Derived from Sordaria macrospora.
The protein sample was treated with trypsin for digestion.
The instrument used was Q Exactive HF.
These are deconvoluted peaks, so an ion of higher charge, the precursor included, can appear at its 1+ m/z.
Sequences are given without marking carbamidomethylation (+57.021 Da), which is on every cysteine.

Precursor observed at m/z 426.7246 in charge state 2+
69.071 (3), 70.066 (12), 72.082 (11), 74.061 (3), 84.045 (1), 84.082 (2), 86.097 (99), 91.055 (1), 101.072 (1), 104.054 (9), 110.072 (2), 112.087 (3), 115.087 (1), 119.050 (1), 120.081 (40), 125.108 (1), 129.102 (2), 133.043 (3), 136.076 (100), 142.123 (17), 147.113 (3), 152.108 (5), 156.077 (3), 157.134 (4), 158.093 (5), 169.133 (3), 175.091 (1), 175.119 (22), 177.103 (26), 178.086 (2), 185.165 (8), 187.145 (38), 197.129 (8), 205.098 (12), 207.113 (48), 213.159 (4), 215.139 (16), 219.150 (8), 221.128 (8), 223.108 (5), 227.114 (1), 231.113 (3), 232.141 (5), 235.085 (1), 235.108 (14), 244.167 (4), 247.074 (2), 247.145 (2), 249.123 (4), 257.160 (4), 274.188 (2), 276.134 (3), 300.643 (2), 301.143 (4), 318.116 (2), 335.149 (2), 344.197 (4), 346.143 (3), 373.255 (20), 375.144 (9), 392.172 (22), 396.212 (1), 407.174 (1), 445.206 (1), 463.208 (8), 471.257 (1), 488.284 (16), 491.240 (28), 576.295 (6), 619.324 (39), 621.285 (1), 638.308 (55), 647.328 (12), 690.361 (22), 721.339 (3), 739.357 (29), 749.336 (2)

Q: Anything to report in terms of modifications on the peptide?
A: Nope.

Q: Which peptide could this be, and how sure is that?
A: ITFVCGR
Confidence: 99%

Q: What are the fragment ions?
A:
| m/z | ion |
|---|---|
| 175.119 | y1 |
| 232.141 | y2 |
| 392.172 | y3 |
| 491.240 | y4 |
| 638.308 | y5 |
| 739.357 | y6 |
| 215.139 | b2 |
| 158.093 | y1-NH3 |
| 375.144 | y3-NH3 |
| 621.285 | y5-NH3 |
| 197.129 | b2-H2O |
| 344.197 | b3-H2O |
| 187.145 | a2 |
| 219.150 | internal FV-CO |
| 221.128 | internal TF-CO |
| 231.113 | internal TF-H2O |
| 247.145 | internal FV |
| 249.123 | internal TF |
| 407.174 | internal FVC |
| 72.082 | Imm-V |
| 74.061 | Imm-T |
| 86.097 | Imm-L/I |
| 112.087 | Imm-R-NH3 |
| 120.081 | Imm-F |
| 133.043 | Imm-C(cam) |

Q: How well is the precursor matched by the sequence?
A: Calculation gives m/z 426.7235, hence an error of +2.7 ppm.